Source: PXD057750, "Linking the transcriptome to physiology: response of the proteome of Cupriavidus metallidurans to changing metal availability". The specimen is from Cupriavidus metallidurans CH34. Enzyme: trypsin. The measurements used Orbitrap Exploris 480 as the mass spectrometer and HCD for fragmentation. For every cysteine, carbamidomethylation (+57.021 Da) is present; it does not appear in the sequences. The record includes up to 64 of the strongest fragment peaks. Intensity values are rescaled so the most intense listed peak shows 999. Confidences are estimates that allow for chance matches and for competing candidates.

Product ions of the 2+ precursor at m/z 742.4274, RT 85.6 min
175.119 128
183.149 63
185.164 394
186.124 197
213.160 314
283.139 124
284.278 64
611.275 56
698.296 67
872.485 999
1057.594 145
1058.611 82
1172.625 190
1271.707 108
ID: VLVDGKPVTELGTR
Match probability: 90%
Could also be: none
Intensity explained: 84%
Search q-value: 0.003
Source protein: Dual-specificity RNA pseudouridine synthase RluF (rsuA1, Q1LNG1)
Protein's organism: Cupriavidus metallidurans
Termini: one end was not made by the enzyme
Stretches of unproven order: V1-L2, G5-K6, P7-T13
Explained peaks: y1 = 175.119; a2 = 185.164; int GK = 186.124; b2 = 213.160; y8 = 872.485; y10 = 1057.594; y11 = 1172.625; y12 = 1271.707